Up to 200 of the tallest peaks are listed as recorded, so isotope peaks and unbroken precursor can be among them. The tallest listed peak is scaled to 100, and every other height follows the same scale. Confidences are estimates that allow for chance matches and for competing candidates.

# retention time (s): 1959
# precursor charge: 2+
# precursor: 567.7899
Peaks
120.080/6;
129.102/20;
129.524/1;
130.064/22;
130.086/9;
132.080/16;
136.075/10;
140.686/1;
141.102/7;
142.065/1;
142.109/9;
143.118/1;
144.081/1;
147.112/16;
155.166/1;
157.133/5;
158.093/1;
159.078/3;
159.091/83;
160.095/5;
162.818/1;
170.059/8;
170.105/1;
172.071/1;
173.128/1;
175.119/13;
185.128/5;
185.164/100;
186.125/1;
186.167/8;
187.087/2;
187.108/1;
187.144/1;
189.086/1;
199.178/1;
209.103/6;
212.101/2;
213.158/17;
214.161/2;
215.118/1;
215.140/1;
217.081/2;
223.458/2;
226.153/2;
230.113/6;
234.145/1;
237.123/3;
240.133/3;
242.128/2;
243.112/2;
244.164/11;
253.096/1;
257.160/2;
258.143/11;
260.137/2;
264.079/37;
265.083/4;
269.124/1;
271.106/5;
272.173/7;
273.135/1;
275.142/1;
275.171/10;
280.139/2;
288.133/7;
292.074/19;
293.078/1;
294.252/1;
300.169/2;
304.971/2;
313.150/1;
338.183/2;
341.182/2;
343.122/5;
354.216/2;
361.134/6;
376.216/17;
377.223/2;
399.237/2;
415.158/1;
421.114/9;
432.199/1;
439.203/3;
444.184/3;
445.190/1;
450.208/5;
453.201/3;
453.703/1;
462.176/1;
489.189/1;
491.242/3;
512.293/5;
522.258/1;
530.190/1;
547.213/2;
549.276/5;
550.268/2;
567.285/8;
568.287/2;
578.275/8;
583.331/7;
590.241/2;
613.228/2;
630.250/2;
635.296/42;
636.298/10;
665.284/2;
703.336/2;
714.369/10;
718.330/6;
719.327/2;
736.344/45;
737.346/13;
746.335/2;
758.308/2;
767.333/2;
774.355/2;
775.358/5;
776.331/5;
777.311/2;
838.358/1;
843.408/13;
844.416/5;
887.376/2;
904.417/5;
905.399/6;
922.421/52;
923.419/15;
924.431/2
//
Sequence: VIWTGSDTQK
Reliability: 0.99
Modifications: none; Calculated mass: 1133.5717 Da; Error: -5.7 ppm; Cleavages seen: 8 of 9; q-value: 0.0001; Protein's organism: Mus musculus; Precursor neutral mass: 1133.565 Da; Residues whose order the peaks leave open: V1-I2
Marked peaks:
185.164  a2
159.091  imm. W
922.421  y8
736.344  y7
635.296  y6
129.102  y1-H2O
213.158  b2
376.216  y3
147.112  y1
923.419  y8 M+1
737.346  y7 M+1
258.143  y2-NH3
275.171  y2
636.298  y6 M+1
130.086  y1-NH3
578.275  y5
186.167  a2 M+1
288.133  internal-WT
272.173  internal-IW-CO
718.330  y7-H2O
905.399  y8-NH3
361.134  internal-TGSD
230.113  internal-TQ
904.417  y8-H2O
160.095  imm. W M+1
453.201  y8-NH3²⁺
491.242  y4
257.160  y2-H2O
260.137  internal-WT-CO
377.223  y3 M+1
217.081  internal-DT
719.327  y7-H2O M+1
300.169  internal-IW
212.101  internal-TQ-H2O
399.237  b3
214.161  b2 M+1
189.086  internal-DT-CO
453.703  y8-NH3²⁺ M+1

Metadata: The sample comes from Mus musculus. Recorded for this sample: material: male germ cells; fraction: fraction 2. Digestion of the proteins employed trypsin. Instrument: Q Exactive HF, HCD.